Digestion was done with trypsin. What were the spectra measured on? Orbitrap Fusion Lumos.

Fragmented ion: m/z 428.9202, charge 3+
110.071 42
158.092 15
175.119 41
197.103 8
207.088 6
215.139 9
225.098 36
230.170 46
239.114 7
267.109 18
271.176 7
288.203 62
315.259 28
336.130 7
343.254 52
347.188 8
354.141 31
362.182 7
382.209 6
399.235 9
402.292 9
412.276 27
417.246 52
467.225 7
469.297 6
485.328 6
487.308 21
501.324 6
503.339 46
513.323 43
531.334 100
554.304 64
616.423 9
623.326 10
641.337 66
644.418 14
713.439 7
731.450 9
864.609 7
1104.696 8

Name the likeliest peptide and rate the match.
[TMT6plex]-ISTISHELR
Confidence in the match: 99%

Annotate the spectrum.
110.071,H immonium
158.092,y1-NH3
175.119,y1
197.103,SH-CO internal
207.088,SH-H2O internal
215.139,TI internal
225.098,SH internal
230.170,whole tag
239.114,HE-CO internal
267.109,HE internal
271.176,y2-NH3
288.203,y2
315.259,a1
336.130,SHE-H2O internal
343.254,b1
354.141,SHE internal
399.235,y3-H2O
402.292,a2
412.276,b2-H2O
417.246,y3
467.225,ISHE internal
503.339,a3
513.323,b3-H2O
531.334,b3
554.304,y4
616.423,a4
623.326,y5-H2O
641.337,y5
644.418,b4
713.439,b5-H2O
731.450,b5